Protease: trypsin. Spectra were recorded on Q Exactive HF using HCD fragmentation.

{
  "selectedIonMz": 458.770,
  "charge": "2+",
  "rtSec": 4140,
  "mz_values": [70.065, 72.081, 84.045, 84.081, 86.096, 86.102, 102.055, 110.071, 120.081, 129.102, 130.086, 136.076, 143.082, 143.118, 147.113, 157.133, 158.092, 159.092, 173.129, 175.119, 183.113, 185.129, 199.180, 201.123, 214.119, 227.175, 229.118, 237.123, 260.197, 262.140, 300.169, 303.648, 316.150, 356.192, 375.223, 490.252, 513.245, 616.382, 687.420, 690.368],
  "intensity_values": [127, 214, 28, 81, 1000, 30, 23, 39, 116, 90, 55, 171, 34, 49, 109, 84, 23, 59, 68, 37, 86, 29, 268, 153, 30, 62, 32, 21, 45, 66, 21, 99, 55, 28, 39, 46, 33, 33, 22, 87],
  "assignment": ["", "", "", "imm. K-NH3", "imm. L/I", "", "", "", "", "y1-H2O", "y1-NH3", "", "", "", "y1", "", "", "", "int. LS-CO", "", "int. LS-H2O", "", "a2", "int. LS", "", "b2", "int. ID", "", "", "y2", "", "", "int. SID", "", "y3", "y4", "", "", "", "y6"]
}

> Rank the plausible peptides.
LLSIDLDK (confidence 98%)

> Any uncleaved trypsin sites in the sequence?
No missed sites.

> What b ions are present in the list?
b2.

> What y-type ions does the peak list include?
y1, y2, y3, y4 and y6.

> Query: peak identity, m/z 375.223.
The ion y3 gives the peak at m/z 375.223; it corresponds to the last 3 residues (LDK), charge 1+.